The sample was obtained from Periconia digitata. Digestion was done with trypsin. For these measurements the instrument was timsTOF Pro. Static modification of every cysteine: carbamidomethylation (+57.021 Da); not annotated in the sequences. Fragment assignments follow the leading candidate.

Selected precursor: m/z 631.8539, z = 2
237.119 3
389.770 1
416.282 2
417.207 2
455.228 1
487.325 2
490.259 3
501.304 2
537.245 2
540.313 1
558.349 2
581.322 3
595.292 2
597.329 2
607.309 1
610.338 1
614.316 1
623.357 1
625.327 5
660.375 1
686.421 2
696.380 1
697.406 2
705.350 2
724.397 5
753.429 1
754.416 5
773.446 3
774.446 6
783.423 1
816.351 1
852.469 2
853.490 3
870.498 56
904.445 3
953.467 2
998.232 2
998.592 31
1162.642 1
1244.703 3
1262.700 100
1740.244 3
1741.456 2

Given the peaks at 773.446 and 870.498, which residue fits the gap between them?
A difference of 97.052 is observed; it matches proline (P), residue mass 97.053.

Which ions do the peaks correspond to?
416.282 [y(4)]; 487.325 [y(5) +A]; 558.349 [y(6) +A]; 686.421 [y(7) +Q]; 773.446 [y(8) +S]; 870.498 [y(9) +P]; 998.592 [y(10) +K]; 581.322 [y(11) 2+ +Y]; 490.259 [b(4)]; 705.350 [b(6) +SQ]; 904.445 [b(9) +AAG]; 237.119 [a(2)]; 1262.700 [precursor]

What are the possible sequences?
TYKPSQAAGLVK (prob. 99%)

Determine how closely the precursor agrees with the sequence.
The computed m/z is 631.8588; the error is therefore -7.7 ppm.